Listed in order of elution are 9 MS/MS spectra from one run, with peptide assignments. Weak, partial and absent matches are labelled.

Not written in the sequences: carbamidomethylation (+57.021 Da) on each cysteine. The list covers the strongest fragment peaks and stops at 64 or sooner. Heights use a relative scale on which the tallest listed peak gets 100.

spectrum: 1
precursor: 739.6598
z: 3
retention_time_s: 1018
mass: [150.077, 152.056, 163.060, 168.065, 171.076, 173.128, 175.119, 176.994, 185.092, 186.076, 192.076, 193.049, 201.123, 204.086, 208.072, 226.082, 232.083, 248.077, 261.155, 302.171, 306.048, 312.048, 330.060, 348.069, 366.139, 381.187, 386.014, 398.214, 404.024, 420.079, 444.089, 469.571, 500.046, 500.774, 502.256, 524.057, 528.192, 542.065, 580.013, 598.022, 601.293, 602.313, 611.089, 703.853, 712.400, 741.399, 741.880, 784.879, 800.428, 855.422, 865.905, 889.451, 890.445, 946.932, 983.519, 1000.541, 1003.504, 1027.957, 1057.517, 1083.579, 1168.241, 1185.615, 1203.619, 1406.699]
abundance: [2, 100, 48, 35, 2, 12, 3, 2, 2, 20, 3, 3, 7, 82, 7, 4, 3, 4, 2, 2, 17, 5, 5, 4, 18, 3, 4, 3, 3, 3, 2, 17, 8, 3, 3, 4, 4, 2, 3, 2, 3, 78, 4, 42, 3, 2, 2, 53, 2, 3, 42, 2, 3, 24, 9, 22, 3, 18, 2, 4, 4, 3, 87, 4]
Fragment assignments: Y1+ (1203.619); ox HexNAc (204.086); Y1++ (602.313); Y3++ (784.879); Y4++ (865.905); Y2++ (703.853); ox HexNAc-2H2O (168.065); Y5++ (946.932); Y0+ (1000.541); ox HexNAc-H2O (186.076); ox HexHexNAc (366.139); Y2+++ (469.571); a2+ (173.128); b2+ (201.123); ox Hex2HexNAc (528.192); Y2+ (1406.699); y3-NH3+ (381.187); y3+ (398.214); Y0++ (500.774); y2+ (261.155); y7+ (800.428); b3+ (302.171)
Candidates:
1. SLTTSLHN[Glycan:HexNAc2Hex5]K | 90%
Precursor mass error: -0.1 ppm

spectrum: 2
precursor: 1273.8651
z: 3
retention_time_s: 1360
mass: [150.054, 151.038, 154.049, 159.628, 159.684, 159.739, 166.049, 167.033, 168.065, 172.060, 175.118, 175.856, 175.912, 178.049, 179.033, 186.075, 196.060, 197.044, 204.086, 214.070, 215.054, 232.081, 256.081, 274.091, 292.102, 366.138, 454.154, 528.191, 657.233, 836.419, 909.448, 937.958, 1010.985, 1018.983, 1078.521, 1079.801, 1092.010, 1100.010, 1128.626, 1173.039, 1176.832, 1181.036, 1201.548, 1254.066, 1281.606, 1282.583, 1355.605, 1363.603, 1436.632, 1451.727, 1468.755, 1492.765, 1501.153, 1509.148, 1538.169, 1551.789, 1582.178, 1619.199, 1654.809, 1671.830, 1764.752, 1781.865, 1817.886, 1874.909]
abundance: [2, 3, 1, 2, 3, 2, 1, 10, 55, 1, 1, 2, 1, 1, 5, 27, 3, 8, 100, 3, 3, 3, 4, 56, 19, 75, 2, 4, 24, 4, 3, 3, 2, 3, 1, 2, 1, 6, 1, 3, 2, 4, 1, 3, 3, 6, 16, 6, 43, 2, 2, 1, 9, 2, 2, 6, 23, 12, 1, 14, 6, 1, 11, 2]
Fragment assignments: -
Candidates: no reliable match

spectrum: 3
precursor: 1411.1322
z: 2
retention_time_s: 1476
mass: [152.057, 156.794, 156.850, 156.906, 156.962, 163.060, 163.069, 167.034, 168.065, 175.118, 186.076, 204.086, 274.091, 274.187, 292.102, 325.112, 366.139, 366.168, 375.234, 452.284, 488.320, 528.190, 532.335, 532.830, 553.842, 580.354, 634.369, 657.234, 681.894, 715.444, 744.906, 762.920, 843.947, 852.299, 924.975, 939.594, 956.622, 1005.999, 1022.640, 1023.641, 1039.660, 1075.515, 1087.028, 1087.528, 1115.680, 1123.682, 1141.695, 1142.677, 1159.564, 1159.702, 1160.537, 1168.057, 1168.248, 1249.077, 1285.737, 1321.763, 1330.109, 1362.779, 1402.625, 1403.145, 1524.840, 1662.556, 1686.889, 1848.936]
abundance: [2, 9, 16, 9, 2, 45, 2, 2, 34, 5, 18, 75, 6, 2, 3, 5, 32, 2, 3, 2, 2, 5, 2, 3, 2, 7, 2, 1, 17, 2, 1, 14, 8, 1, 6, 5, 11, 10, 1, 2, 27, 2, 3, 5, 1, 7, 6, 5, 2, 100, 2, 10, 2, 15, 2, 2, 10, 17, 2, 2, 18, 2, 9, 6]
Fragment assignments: Y1+ (1159.702); ox HexNAc (204.086); ox HexNAc-2H2O (168.065); ox HexHexNAc (366.139); ox HexNAc-H2O (186.076); Y3+ (1524.840); Y2++ (681.894); Y2+ (1362.779); Y3++ (762.920); Y0+ (956.622); Y4+ (1686.889); Y4++ (843.947); Y1++ (580.354); Y5+ (1848.936); Y5++ (924.975); y1+ (175.118); ox Hex2HexNAc (528.190); y3+ (375.234); b4-NH3+ (452.284); y6+ (715.444); y2+ (274.187); y4+ (488.320)
Candidates:
1. KLLN[Glycan:HexNAc2Hex9]LTVR | 90%
Precursor mass error: -0.8 ppm

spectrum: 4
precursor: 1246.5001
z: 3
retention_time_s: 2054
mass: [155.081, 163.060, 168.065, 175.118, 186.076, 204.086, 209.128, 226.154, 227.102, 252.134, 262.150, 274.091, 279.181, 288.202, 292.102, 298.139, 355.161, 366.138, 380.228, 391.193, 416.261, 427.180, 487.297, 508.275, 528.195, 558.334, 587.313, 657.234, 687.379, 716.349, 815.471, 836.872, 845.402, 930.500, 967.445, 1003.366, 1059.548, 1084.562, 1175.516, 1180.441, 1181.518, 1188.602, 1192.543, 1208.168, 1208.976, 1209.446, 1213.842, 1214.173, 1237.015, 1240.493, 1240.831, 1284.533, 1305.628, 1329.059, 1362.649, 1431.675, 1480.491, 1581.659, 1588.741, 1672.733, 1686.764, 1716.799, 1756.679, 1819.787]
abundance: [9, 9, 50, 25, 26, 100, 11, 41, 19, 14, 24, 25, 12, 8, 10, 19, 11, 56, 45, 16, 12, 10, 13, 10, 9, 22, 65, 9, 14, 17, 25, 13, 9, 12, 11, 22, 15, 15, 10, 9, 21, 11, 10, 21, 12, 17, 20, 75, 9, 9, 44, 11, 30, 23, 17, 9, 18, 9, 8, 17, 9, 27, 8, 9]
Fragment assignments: -
Candidates: unknown

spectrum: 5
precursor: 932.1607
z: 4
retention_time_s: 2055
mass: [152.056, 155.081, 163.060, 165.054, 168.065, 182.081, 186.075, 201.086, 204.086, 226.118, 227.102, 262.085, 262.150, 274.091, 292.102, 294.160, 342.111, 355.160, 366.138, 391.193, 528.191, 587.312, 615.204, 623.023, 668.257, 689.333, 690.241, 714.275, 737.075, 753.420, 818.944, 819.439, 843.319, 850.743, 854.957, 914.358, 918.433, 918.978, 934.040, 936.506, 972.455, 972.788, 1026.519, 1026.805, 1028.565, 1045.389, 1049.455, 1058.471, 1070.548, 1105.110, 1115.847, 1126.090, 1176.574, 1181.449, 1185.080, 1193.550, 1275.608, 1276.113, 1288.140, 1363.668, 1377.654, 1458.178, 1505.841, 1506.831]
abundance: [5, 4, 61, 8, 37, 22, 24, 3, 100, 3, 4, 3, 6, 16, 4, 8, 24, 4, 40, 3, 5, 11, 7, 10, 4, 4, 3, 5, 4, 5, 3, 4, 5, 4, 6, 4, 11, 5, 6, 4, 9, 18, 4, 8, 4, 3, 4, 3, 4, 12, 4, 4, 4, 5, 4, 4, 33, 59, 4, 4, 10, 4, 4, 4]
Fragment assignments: ox HexNAc (204.086); Y1++ 13C (1276.113); ox HexHexNAc (366.138); ox HexNAc-2H2O (168.065); Y1++ (1275.608); ox HexNAc-H2O (186.075); y2+ (342.111); y1+ (182.081); Y3+++ 13C (972.788); Y2+++ (918.433); Y3+++ (972.455); y5+ (615.204); ox Hex2HexNAc (528.191); y7+ (843.319); y6+ (714.275); Y3++ (1458.178); Y1+++ (850.743); y8+ (914.358); int TC (262.085); int AE (201.086); y9+ (1045.389)
Candidates:
1. LAGKPTHVNVSVVMAEVDGTCY with an N-glycan of about 1378 Da, composition not settled | 90%

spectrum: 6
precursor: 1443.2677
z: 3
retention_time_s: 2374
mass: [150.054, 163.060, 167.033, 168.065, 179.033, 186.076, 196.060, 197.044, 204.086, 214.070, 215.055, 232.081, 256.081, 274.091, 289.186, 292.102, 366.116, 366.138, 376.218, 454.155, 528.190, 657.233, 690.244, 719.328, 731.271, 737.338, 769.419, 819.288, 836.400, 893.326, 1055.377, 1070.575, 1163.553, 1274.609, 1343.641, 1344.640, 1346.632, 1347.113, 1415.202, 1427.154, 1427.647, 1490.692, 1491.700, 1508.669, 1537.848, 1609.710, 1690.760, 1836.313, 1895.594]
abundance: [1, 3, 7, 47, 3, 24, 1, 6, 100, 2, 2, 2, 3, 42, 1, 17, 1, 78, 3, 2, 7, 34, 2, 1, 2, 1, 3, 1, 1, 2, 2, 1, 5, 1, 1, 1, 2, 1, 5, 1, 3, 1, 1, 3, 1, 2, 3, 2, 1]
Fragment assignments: ox HexNAc (204.086); ox HexHexNAc (366.138); ox HexNAc-2H2O (168.065); ox NeuAc-H2O (274.091); ox HexHexNAcNeuAc (657.233); ox HexNAc-H2O (186.076); ox NeuAc (292.102); ox Hex2HexNAc (528.190); Y1++ (1163.553); y4+ (376.218); Y4++ 13C (1427.647); b7+ (836.400); b6-H2O+ (719.328); Y4++ (1427.154); b6+ (737.338); y3+ (289.186)
Candidates:
1. TLYETEVFSTDFSN[Glycan:HexNAc4Hex5NeuAc2]ISAAK | 90%
Precursor mass error: -0.4 ppm

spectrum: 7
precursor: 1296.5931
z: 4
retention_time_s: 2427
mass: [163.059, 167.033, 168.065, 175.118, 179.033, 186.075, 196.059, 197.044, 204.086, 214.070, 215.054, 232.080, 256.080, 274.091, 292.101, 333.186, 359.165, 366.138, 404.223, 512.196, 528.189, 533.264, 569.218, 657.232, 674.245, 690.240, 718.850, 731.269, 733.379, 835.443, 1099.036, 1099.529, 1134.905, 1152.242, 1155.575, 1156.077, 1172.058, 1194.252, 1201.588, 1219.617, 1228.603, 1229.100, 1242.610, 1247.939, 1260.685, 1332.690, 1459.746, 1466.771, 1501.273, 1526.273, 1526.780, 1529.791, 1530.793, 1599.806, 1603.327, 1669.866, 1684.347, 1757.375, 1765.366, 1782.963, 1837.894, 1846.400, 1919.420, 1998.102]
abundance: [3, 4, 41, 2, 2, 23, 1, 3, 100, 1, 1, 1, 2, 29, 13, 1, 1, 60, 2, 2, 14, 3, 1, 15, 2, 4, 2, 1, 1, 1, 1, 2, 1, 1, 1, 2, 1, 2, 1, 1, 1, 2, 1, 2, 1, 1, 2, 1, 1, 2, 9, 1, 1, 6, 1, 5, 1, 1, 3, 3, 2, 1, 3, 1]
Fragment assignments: -
Candidates: no confident match

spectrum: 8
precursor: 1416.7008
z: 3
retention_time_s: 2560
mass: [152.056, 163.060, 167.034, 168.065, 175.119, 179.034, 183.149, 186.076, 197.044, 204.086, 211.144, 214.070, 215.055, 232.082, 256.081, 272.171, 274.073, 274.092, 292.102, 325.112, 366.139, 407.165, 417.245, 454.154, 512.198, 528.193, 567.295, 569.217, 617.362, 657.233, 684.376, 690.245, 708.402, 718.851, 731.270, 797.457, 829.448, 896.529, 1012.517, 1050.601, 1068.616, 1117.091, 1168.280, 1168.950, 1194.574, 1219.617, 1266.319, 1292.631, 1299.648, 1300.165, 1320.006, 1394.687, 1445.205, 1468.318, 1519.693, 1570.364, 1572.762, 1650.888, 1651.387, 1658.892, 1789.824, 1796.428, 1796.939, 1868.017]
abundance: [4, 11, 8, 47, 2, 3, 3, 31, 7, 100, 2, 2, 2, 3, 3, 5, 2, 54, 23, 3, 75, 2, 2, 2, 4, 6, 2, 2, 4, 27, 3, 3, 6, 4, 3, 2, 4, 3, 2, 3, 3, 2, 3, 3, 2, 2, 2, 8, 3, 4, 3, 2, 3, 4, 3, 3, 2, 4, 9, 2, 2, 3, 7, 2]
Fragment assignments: -
Candidates: no peptide assigned

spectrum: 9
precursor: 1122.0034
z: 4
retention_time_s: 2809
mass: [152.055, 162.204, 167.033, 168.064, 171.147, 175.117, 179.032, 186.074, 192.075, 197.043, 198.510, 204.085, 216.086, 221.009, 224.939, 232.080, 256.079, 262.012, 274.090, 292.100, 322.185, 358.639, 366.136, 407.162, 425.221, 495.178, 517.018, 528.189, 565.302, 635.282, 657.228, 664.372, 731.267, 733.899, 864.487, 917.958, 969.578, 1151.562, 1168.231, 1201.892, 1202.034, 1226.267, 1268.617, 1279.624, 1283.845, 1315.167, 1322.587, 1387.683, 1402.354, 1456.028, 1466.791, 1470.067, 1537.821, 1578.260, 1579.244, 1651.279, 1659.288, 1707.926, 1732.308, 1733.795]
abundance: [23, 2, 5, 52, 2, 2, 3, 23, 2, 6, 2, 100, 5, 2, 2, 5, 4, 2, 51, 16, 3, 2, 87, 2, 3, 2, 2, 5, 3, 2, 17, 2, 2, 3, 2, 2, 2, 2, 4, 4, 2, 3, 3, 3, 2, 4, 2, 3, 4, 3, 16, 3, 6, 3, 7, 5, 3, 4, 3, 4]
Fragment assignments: ox HexNAc (204.085); ox HexHexNAc (366.136); ox HexNAc-2H2O (168.064); ox NeuAc-H2O (274.090); ox HexNAc-H2O (186.074); ox HexHexNAcNeuAc (657.228); ox NeuAc (292.100); y14+ (1466.791); y15+ (1537.821); ox Hex2HexNAc (528.189); y17+ (1707.926); y5+ (565.302); Y5++ (1659.288); y2+ (322.185); y14++ (733.899); Y4++ (1578.260); Y1+Fuc++ (1387.683); y1+ (175.117); y8+ (864.487); y6+ (664.372)
Candidates:
1. N[Glycan:HexNAc4Hex5Fuc1NeuAc1]CTTLQGLAPGTAYLVTVTAAFR | 90%
Precursor mass error: +0.5 ppm

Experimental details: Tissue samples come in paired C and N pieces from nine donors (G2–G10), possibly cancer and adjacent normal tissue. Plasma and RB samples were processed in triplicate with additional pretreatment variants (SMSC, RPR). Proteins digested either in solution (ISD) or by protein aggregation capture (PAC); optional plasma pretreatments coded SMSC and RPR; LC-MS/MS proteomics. enzyme=trypsin. MS/MS fragmentation: HCD.